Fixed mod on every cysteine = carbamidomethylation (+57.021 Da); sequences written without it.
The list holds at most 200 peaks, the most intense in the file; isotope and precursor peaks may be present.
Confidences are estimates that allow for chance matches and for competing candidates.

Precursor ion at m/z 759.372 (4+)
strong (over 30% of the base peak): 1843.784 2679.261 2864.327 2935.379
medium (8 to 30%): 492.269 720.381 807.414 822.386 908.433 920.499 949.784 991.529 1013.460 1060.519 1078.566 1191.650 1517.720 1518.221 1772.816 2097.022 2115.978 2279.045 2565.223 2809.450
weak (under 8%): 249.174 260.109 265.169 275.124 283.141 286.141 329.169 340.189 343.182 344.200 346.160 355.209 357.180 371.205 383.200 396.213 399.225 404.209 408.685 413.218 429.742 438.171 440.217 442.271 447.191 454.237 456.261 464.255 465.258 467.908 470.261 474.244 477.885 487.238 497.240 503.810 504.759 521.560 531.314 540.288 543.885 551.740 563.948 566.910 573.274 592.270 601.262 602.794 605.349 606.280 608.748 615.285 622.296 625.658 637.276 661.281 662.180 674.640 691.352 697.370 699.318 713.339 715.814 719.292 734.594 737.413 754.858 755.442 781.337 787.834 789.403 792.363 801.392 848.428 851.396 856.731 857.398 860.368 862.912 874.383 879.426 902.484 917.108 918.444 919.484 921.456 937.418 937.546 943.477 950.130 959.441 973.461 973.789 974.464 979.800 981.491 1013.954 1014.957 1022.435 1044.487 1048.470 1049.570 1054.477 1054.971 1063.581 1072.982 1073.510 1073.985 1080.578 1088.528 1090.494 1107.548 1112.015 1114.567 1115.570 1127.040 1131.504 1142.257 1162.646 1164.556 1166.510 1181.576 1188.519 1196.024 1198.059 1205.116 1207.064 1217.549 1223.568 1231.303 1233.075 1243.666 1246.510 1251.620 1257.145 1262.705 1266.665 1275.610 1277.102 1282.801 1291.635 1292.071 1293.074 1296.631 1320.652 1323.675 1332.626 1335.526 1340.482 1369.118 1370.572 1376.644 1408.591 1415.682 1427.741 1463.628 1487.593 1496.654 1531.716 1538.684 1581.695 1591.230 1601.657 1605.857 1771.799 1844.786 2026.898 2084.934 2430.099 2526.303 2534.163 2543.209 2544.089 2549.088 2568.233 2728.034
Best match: VADALTNAVAHVDDM(+15.99)PNALSALSDLHAHK, carrying a sodium ion in place of a proton (+21.982 Da) at an undetermined site, probability 80%; or VADALTNAVAHVDDMP(+15.99)NALSALSDLHAHK with a sodium ion in place of a proton (+21.982 Da) (unlocalised), probability 5%
Same sequence; the site is what is uncertain.
Source protein: Hemoglobin subunit alpha (HBA1, P69905) | Precursor neutral mass: 3033.459 Da
Fragment assignments under the best match:
m/z 283.141: int PNA
m/z 286.141: b3
m/z 346.160: int HAH
m/z 355.209: y3
m/z 357.180: b4
m/z 404.209: y7^2+
m/z 470.261: b5
m/z 492.269: y4
m/z 605.349: y5
m/z 699.318: b14-17^2+
m/z 720.381: y6
m/z 754.858: parent-18^4+
m/z 781.337: b15^2+
m/z 789.403: y7-18
m/z 807.414: y7
m/z 879.426: y16^2+
m/z 902.484: y8-18
m/z 917.108: y26^3+
m/z 920.499: y8
m/z 991.529: y9
m/z 1013.460: b20-18^2+
m/z 1013.954: b20-18^2+ 13C
m/z 1078.566: y10
m/z 1090.494: y20^2+
m/z 1191.650: y11
m/z 1207.064: b24-17^2+
m/z 1223.568: y23-18^2+
m/z 1262.705: y12
m/z 1772.816: b17
m/z 2026.898: b20-17
m/z 2279.045: y21
m/z 2430.099: b24
m/z 2543.209: b25
m/z 2565.223: y24
m/z 2864.327: y27
m/z 2935.379: y28

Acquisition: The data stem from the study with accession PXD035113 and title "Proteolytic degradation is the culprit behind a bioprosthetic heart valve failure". Sampled organism(s): Homo sapiens. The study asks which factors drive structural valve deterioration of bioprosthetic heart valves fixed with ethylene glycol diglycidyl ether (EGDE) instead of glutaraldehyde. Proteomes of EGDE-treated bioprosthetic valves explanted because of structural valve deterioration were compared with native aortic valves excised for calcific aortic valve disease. The protease here was trypsin. MS used: maXis.